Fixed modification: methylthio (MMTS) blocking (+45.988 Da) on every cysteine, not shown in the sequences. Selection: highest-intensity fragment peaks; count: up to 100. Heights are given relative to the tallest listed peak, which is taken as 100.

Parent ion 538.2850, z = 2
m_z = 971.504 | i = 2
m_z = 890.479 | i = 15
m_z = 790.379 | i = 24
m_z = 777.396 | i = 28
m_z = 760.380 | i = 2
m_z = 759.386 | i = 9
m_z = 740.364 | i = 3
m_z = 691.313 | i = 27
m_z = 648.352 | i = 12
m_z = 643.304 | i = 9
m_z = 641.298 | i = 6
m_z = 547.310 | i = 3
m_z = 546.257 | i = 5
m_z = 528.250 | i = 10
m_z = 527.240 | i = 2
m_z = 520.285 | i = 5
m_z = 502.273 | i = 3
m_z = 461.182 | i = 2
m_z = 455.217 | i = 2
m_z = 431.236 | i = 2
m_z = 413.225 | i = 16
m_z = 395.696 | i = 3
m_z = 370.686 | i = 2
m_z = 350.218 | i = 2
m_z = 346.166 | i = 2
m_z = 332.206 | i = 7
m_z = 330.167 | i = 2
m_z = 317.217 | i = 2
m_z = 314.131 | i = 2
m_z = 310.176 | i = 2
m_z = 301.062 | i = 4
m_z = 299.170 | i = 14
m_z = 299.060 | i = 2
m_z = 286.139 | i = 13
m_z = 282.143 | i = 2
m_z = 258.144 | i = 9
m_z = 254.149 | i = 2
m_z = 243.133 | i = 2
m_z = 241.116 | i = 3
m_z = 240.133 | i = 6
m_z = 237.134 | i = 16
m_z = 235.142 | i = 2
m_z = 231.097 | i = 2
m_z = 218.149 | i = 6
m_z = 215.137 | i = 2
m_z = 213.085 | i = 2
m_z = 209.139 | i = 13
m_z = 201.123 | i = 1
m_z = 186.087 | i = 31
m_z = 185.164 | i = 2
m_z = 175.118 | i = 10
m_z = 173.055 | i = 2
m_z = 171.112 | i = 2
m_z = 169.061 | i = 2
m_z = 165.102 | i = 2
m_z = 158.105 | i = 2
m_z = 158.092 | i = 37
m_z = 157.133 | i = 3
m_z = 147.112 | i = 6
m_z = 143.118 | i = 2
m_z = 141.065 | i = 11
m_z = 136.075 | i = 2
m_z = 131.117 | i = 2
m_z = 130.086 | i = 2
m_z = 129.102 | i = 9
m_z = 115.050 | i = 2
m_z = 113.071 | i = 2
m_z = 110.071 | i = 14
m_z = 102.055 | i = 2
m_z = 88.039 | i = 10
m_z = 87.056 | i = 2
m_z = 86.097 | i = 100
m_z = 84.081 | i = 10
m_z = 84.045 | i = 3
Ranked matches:
1. NAIETTEVAK | very high, 99%
PTMs: none
Molecular formula: C45H78N12O18
Theoretical neutral mass: 1074.5557 Da
Precursor mass error: -0.2 ppm
Protein match: Calcineurin subunit B (CNB1, P25296)
Protein positions: 158-167
Species: Saccharomyces cerevisiae
Order taken from the database: N1-A2, T6-E7
Peaks accounted for:
147.112  y1
218.149  y2
317.217  y3
547.310  y5
648.352  y6
777.396  y7
890.479  y8
186.087  b2
299.170  b3
129.102  y1-H2O
130.086  y1-NH3
201.123  y2-NH3
759.386  y7-H2O
169.061  b2-NH3
282.143  b3-NH3
87.056  a1
158.092  a2
143.118  internal-VA-CO
171.112  internal-VA
213.085  internal-ET-H2O
215.137  internal-IE-CO
231.097  internal-ET
243.133  internal-IE
330.167  internal-TEV
84.045  imm E-H2O
84.081  imm K-NH3
86.097  imm L/I
102.055  imm E

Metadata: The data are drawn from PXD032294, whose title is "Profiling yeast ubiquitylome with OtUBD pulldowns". Taxonomy: Saccharomyces cerevisiae. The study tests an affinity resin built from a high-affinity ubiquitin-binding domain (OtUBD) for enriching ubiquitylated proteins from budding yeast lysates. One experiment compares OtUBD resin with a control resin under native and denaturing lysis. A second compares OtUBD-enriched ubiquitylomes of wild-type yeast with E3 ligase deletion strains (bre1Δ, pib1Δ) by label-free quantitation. Sample details: material: whole cell lysate, affinity pulldown eluate; medium: YPD; time: mid-exponential phase. Proteins were digested with trypsin. Instrument for these spectra: Q Exactive.